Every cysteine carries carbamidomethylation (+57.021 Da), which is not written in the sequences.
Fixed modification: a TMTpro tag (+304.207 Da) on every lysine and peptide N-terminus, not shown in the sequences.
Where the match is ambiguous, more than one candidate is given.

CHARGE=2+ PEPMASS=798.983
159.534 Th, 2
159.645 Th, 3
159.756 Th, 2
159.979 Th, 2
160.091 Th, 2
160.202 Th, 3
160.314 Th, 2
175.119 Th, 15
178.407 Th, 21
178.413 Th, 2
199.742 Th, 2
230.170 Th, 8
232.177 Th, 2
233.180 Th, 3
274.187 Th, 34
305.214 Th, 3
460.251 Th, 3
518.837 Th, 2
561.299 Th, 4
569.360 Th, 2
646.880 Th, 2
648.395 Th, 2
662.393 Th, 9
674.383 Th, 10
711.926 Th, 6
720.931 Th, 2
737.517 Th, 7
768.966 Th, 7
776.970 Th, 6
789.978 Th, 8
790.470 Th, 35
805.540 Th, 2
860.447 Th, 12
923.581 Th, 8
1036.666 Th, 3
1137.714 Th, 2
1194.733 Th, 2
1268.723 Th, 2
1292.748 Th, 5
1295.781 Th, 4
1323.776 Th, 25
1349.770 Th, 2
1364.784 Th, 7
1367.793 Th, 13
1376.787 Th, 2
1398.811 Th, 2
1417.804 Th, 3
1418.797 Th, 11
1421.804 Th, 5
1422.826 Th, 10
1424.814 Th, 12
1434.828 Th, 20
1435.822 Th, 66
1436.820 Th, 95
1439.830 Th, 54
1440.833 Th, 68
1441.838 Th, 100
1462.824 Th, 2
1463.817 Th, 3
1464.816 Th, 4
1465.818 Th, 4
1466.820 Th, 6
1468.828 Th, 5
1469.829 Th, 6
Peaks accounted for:
175.119 y1 +R
274.187 y2 +V
460.251 y4 +GE
561.299 y5 +T
674.383 y6 +I
860.447 y8 +GE
737.517 b1 +K
923.581 b3 +GE
1036.666 b4 +I
518.837 b4++
1137.714 b5 +T
569.360 b5++
1194.733 b6 +G
1323.776 b7 +E
662.393 b7++
711.926 b8++ +V
1295.781 a7
789.978 precursor-H2O++
790.470 precursor-NH3++
305.214 cleaved tag
ID: KGEITGEVR 0.50; alternatively KGELTGEVR 0.50

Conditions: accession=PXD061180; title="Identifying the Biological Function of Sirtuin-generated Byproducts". Material from Homo sapiens was analysed. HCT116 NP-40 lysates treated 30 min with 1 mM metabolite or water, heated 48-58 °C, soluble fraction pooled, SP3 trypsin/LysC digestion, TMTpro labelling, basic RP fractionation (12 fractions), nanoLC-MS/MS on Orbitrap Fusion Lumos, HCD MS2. The sample: strain: HCT116; material: cell lysate; extract: soluble fraction after 48-58 °C heat gradient; multiplexed treatments: water control, O-acetyl-ADP-ribose, ADP-ribose, nicotinamide, NAD, AMP (1 mM each). Proteins were digested with trypsin. Measured on Orbitrap Fusion Lumos (HCD).